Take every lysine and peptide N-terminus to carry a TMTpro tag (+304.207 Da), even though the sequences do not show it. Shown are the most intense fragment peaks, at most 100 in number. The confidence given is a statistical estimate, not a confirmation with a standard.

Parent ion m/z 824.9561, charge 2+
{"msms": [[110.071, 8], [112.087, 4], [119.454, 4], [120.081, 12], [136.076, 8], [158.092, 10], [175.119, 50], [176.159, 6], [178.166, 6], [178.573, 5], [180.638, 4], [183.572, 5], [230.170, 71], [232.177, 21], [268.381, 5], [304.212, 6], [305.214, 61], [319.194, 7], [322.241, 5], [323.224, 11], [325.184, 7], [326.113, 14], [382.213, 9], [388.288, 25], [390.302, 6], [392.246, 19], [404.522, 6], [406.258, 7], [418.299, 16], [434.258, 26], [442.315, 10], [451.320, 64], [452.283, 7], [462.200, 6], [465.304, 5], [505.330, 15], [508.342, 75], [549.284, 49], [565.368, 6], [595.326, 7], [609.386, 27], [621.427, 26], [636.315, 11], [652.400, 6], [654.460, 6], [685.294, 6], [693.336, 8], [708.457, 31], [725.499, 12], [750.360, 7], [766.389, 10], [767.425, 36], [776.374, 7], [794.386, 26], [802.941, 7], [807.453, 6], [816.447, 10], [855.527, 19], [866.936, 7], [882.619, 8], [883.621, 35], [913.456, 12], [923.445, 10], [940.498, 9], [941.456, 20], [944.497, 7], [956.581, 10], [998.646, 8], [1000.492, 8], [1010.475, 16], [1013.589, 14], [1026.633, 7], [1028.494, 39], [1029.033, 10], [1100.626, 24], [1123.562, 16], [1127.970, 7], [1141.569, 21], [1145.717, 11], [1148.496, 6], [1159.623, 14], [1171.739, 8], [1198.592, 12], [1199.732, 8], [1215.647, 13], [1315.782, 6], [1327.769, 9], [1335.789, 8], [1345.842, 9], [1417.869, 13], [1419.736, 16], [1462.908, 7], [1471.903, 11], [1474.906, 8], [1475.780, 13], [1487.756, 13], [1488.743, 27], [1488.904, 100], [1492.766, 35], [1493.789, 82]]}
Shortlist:
1. EDSGTFSLGK (secure, 99%)
Modifications: only the fixed ones; Chemical formula: C60[13C]14H119N13[15N]4O24; Monoisotopic mass: 1647.8965 Da; Share of listed intensity explained: 39%; Backbone bonds with an ion: 9 of 9; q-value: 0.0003; Residues whose order the peaks leave open: none
Labelled peaks:
- y(2), 508.342
- y(1), 451.320
- whole tag, 305.214
- b(2), 549.284
- b(7), 1028.494
- y(4), 708.457
- y(3), 621.427
- b(1), 434.258
- b(5), 794.386
- y(8), 1100.626
- b(8), 1141.569
- b(6), 941.456
- y(5), 855.527
- b(7)-H2O, 1010.475
- b(8)-H2O, 1123.562
- y(7), 1013.589
- y(9), 1215.647
- F immonium, 120.081
- b(9), 1198.592
- a(6), 913.456
- b(3), 636.315
- y(6), 956.581
- a(5), 766.389
- b(6)-H2O, 923.445
- prec-NH3++, 816.447
- b(4), 693.336
- a(7), 1000.492
- b(5)-H2O, 776.374
- a(1), 406.258

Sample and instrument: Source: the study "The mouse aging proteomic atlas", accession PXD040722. The specimen is from Mus musculus. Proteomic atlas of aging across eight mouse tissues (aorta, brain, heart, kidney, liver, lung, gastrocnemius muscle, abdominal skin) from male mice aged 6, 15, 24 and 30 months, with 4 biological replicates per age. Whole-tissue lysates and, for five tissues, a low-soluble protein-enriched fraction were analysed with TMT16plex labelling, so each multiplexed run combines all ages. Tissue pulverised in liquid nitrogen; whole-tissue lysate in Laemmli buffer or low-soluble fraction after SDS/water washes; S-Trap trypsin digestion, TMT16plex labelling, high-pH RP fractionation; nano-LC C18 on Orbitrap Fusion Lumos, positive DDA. Recorded for this sample: strain: C57BL/6J; genotype: wild type; mixed in run: ages 6, 15, 24 and 30 months. Digestion of the proteins employed trypsin. Acquisition was done on Orbitrap Fusion Lumos.